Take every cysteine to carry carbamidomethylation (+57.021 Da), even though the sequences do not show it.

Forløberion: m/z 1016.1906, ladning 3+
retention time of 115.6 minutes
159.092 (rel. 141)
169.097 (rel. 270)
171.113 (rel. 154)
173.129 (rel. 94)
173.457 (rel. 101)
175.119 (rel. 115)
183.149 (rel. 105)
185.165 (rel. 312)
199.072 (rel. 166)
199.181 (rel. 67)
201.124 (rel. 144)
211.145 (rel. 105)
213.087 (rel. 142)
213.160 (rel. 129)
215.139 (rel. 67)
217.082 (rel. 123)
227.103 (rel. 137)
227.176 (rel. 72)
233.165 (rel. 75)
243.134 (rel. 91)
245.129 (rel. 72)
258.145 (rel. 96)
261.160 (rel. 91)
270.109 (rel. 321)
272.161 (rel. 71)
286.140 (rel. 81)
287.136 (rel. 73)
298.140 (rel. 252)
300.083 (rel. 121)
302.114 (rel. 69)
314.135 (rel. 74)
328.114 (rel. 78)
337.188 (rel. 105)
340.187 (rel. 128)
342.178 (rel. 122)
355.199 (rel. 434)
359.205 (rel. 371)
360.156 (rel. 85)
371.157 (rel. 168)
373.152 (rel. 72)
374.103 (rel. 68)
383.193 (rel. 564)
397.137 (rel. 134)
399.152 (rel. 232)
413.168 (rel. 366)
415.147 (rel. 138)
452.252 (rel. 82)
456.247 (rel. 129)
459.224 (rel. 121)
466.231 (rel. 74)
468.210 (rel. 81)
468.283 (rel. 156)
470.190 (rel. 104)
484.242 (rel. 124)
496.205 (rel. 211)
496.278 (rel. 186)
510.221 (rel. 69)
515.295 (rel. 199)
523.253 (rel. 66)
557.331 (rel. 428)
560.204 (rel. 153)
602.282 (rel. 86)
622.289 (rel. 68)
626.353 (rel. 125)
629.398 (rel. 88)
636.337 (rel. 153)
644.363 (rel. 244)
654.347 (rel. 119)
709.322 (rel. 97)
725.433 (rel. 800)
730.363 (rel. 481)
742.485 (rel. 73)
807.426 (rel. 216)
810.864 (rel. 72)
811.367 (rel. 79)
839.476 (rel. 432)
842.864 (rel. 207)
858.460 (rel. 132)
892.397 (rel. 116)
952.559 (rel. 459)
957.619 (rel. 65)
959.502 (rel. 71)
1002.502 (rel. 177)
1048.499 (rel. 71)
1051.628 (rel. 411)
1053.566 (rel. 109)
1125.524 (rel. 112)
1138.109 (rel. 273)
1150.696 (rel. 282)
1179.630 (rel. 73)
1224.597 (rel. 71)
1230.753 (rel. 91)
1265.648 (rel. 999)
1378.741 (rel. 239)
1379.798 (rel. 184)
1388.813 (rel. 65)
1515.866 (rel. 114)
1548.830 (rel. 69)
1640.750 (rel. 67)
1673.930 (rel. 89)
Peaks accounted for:
- 175.119: y1
- 185.165: a2
- 213.160: b2
- 298.140: internal PAE
- 342.178: y3-17
- 359.205: y3
- 413.168: internal PAED
- 515.295: y5
- 560.204: internal PAEDM[Oxidation]
- 602.282: internal PFLED
- 725.433: y7
- 839.476: y8
- 952.559: y9
- 959.502: y18(2+)
- 1051.628: y10
- 1138.109: y21(2+)
- 1150.696: y11
- 1515.866: y14
- 1673.930: y16
First choice: VLPAEDM[Oxidation]PFLEDGTHLDVVLNPLGVPSR (very likely, 90%)
PTMs: oxidation on M7; Error: +0.6 ppm; From protein: DNA-directed RNA polymerase subunit beta (rpoB, Q8RHI6); Residues: 930-957; Protein's organism: Fusobacterium nucleatum; Precursor neutral mass: 3045.550 Da; Order not shown by the fragments: V1-L2, P3-M7, P8-L10, E11-D12, G13-T14, H15-D17, P22-L23, G24-V25, P26-S27

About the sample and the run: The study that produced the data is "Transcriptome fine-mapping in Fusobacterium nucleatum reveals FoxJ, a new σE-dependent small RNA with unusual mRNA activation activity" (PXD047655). Sampled organism(s): Fusobacterium nucleatum subsp. nucleatum ATCC 23726. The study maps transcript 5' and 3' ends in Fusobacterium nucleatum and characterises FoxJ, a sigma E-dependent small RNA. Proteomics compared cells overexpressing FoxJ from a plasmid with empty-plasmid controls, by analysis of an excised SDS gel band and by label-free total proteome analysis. The sample: strain: ATCC 23726; material: cells; genome: NZ_CP028109.1. Proteolysis was carried out with trypsin. Which instrument and fragmentation? Orbitrap Fusion and HCD.